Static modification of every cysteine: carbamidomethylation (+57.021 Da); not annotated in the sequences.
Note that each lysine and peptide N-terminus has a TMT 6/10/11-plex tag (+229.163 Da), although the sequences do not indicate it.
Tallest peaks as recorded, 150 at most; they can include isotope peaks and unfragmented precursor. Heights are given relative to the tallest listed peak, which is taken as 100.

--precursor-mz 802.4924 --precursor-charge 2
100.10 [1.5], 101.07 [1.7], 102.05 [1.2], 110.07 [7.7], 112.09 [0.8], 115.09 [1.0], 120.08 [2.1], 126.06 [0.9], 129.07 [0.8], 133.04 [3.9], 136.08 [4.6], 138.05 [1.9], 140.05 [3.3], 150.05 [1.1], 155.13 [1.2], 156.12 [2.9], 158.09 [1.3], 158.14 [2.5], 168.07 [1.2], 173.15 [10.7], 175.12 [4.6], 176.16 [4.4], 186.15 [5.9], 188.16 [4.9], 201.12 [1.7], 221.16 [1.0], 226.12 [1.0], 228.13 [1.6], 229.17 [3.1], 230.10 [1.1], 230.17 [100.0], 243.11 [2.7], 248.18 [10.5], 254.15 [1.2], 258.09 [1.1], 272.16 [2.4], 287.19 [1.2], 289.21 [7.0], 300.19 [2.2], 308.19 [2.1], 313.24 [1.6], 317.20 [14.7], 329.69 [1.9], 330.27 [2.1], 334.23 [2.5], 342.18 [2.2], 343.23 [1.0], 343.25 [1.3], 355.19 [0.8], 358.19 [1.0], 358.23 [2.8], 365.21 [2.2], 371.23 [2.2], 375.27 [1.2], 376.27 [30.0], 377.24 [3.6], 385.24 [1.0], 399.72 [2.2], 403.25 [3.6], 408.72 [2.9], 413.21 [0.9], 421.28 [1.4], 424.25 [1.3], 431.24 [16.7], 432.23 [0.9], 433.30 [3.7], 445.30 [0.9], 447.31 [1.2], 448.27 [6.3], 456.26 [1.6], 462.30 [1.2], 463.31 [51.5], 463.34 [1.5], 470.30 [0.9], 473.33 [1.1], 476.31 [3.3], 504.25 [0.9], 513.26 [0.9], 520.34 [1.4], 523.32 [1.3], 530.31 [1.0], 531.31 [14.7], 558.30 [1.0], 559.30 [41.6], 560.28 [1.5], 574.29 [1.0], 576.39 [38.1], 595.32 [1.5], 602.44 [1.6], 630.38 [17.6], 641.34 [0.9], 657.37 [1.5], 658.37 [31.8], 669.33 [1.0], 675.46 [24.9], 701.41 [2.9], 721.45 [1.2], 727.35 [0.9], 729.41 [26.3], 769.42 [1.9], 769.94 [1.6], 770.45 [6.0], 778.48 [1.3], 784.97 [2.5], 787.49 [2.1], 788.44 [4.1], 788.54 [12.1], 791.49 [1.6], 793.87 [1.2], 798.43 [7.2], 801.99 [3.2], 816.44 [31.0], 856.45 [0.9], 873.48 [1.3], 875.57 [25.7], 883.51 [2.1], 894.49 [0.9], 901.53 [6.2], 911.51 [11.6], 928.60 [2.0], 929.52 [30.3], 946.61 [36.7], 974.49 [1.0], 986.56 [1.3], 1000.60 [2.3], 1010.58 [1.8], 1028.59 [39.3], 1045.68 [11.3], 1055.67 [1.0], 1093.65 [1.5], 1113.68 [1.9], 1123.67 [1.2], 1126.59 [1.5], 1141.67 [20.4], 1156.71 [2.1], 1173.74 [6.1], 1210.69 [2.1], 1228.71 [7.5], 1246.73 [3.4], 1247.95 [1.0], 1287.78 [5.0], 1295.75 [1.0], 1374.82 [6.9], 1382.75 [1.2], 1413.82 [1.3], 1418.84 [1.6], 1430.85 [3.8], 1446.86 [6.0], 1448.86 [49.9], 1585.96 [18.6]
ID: SNQVASLVISK - 0.99
PTMs: only the fixed ones
Error: -0.5 ppm
Explained intensity: 71%
Bonds covered: 10 of 10
Protein: Vitellogenin (NEMVEDRAFT_v1g205229, A7S177)
Position in protein: 666-676
Order not shown by the fragments: none
Peaks accounted for: 230.17 -> whole tag; 463.31 -> y2; 559.30 -> b3; 1028.59 -> b8; 576.39 -> y3; 946.61 -> y7; 658.37 -> b4; 816.44 -> b6; 929.52 -> b7; 376.27 -> y1; 729.41 -> b5; 875.57 -> y6; 675.46 -> y4; 1141.67 -> b9; 630.38 -> a4; 431.24 -> b2; 531.31 -> a3; 317.20 -> b1; 788.54 -> y5; 911.51 -> b7-18; 1045.68 -> y8; 1228.71 -> b10; 798.43 -> b6-18; 289.21 -> a1; 901.53 -> a7; 1173.74 -> y9; 1287.78 -> y10; 788.44 -> a6; 403.25 -> a2; 701.41 -> a5; 243.11 -> int NQ; 272.16 -> int ASL; 1000.60 -> a8; 342.18 -> int NQV; 371.23 -> int VASL; 300.19 -> int SLV; 1156.71 -> y9-17; 1210.69 -> b10-18; 928.60 -> y7-18; 1113.68 -> a9; 1010.58 -> b8-18; 101.07 -> Q immonium; 201.12 -> int SL; 228.13 -> int QV; 1123.67 -> b9-18; 254.15 -> int ASL-18; 445.30 -> y2-18; 413.21 -> int NQVA; 641.34 -> b4-17

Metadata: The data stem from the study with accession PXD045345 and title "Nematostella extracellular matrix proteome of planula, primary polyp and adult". Sampled organism(s): Nematostella vectensis. Experimental condition: material: decellularized mesoglea (extracellular matrix). The sample was digested using trypsin. The mass spectrometer was Q Exactive.